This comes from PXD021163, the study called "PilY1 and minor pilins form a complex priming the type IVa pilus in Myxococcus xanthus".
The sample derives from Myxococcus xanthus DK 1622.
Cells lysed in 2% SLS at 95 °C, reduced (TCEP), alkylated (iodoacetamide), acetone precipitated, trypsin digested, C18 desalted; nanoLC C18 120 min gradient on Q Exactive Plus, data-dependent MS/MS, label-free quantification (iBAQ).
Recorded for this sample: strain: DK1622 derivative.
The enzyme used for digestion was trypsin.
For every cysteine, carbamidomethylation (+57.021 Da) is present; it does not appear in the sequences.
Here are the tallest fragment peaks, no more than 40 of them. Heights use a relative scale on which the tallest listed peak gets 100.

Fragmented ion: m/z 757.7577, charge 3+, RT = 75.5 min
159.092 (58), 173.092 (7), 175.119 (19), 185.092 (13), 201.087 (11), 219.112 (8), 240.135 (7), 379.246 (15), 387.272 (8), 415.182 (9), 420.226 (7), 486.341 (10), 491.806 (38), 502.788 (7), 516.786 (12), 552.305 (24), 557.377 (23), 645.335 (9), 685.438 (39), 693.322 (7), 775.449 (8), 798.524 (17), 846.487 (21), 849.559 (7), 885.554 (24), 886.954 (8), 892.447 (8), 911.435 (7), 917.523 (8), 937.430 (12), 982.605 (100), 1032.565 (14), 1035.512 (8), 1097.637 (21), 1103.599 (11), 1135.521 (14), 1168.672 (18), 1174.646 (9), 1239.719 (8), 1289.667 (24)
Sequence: KLHPALDAWAADPSIQAVVIR
Confidence: 0.99
Other contenders: nothing close
PTMs: none | Error: -1.0 ppm | Bonds covered: 14 of 20 | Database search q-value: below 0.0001 | From protein: 3-hydroxyisobutyryl-CoA hydrolase (MXAN_2698, Q1D8V8) | Protein positions: 34-54
Annotated peaks:
159.092 58 immonium W
173.092 7 ?
175.119 19 y1
185.092 13 int(PS)
201.087 11 ?
219.112 8 ?
240.135 7 ?
379.246 15 b3
387.272 8 y3
415.182 9 ?
420.226 7 ?
486.341 10 y4
491.806 38 y9^2
502.788 7 ?
516.786 12 b9^2
552.305 24 b10^2
557.377 23 y5
645.335 9 b12^2
685.438 39 y6
693.322 7 ?
775.449 8 b7
798.524 17 y7
846.487 21 b8
849.559 7 ?
885.554 24 y8
886.954 8 ?
892.447 8 ?
911.435 7 ?
917.523 8 ?
937.430 12 ?
982.605 100 y9
1032.565 14 b9
1035.512 8 ?
1097.637 21 y10
1103.599 11 b10
1135.521 14 ?
1168.672 18 y11
1174.646 9 b11
1239.719 8 y12
1289.667 24 b12